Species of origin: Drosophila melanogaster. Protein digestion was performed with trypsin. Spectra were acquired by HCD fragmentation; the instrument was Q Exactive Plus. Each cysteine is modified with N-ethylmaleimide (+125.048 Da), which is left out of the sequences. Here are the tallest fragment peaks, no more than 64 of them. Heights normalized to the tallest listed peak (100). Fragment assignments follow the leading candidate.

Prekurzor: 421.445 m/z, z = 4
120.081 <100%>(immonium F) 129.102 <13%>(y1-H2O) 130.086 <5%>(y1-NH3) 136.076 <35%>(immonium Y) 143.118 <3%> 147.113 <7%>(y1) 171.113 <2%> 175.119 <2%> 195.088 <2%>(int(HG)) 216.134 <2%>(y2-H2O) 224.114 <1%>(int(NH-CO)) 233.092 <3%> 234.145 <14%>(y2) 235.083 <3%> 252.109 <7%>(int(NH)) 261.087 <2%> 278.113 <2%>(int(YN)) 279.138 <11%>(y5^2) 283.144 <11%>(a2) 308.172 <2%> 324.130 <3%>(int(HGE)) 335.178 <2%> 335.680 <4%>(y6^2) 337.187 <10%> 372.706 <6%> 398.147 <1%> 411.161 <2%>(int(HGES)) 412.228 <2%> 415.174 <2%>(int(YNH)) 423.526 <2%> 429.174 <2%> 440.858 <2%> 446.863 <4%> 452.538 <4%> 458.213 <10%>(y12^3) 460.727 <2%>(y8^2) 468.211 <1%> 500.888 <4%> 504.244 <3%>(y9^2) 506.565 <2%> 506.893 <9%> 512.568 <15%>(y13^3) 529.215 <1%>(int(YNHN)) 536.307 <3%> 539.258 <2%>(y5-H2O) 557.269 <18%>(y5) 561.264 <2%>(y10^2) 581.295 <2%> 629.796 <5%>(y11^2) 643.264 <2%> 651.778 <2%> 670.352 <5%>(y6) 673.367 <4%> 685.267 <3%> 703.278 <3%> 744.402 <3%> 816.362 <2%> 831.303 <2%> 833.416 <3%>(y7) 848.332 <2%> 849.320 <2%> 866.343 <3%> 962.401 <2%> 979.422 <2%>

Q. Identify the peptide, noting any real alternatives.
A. FYNHNSSYIHGESK
Confidence: confident
Likely interfering peptide: VAHFLEK (2+, m/z 422.24): b2 171.113, b3 308.172, y4 536.307, y5 673.367, y6 744.402